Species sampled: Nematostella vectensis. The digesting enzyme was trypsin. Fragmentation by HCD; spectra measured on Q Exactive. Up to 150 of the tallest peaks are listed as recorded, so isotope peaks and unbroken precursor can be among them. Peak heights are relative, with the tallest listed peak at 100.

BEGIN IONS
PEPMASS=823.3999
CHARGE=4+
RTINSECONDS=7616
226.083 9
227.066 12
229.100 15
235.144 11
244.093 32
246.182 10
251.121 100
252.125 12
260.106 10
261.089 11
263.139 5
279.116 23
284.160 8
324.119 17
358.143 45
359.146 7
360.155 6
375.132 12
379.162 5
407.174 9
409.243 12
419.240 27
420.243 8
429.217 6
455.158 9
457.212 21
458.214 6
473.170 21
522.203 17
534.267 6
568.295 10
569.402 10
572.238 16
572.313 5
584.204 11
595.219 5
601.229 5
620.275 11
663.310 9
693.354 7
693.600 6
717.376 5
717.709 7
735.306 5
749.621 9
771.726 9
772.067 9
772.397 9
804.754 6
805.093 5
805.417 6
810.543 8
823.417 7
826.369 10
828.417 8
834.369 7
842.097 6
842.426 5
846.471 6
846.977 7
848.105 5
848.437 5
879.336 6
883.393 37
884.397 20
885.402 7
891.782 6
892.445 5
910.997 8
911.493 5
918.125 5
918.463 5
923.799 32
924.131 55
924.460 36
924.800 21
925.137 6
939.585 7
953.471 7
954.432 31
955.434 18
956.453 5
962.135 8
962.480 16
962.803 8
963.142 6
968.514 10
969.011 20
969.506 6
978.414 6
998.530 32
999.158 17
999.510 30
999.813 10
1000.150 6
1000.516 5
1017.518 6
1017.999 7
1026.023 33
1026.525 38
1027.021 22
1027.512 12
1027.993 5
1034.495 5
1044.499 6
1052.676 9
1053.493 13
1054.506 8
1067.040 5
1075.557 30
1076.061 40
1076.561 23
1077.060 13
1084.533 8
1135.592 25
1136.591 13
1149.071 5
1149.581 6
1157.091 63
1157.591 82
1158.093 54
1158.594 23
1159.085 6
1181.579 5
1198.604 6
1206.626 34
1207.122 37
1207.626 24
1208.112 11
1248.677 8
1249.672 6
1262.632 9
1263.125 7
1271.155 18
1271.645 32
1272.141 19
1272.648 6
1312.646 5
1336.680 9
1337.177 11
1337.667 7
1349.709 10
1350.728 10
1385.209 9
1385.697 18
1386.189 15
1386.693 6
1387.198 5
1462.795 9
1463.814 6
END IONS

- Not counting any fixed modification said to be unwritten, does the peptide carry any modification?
  Nope.

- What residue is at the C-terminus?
  Lysine, K.

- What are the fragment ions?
  251.121 a2, 1157.591 y19^2+ iso1, 1157.091 y19^2+, 924.131 y23^3+ iso1, 1158.093 y19^2+ iso2, 358.143 int. PME, 1076.061 y18^2+ iso1, 1026.525 y17^2+ iso1, 1207.122 y20^2+ iso1, 924.460 y23^3+ iso2, 1206.626 y20^2+, 1026.023 y17^2+, 923.799 y23^3+, 998.530 y8, 244.093 int. QD, 1075.557 y18^2+, 1135.592 y9, 1207.626 y20^2+ iso2, 279.116 b2, 1158.594 y19^2+ iso3, 1076.561 y18^2+ iso2, 1027.021 y17^2+ iso2, 457.212 int. PMEV, 924.800 y23^3+ iso3, 473.170 int. DPME, 969.011 y16^2+ iso1, 1271.155 y21^2+, 522.203 b4, 229.100 int. PM, 1136.591 y9 iso1, 1077.060 y18^2+ iso3, 375.132 int. MQD, 252.125 a2 iso1, 409.243 y3, 620.275 int. PMEVY, 1337.177 y22^2+ iso1, 261.089 int. ME, 235.144 int. VY-CO, 260.106 int. MQ, 1349.709 y11, 968.514 y16^2+, 246.182 y2, 568.295 y9^2+, 1262.632 y21-NH3^2+, 1385.209 y23^2+, 771.726 y19^3+, 772.397 y19^3+ iso2, 772.067 y19^3+ iso1, 407.174 b3, 1336.680 y22^2+, 1462.795 y12, 1248.677 y10, 828.417 y6, 910.997 y15^2+, 962.135 y24^3+, 359.146 int. PME iso1, 1263.125 y21-NH3^2+ iso1, 846.977 y14^2+ iso1, 717.709 y18^3+ iso1, 804.754 y20^3+, 1017.518 y17-NH3^2+, 978.414 b8, 879.336 b7, 846.471 y14^2+, 1249.672 y10 iso1, 969.506 y16^2+ iso2, 458.214 int. PMEV iso1, 805.093 y20^3+ iso1, 717.376 y18^3+, 572.313 y4, 911.493 y15^2+ iso1, 263.139 int. VY, 1067.040 y18-NH3^2+

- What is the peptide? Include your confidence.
  FMQDPMEVYVDDETKLTLHGLQQYYVK
Reliability: 99%
Lower-ranked matches: none

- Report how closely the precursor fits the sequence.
  m/z (calc) = 823.3992; error = +0.9 ppm.

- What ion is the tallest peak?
  The ion a2 gives the peak at m/z 251.121; it corresponds to the first 2 residues (FM), charge 1+, minus CO.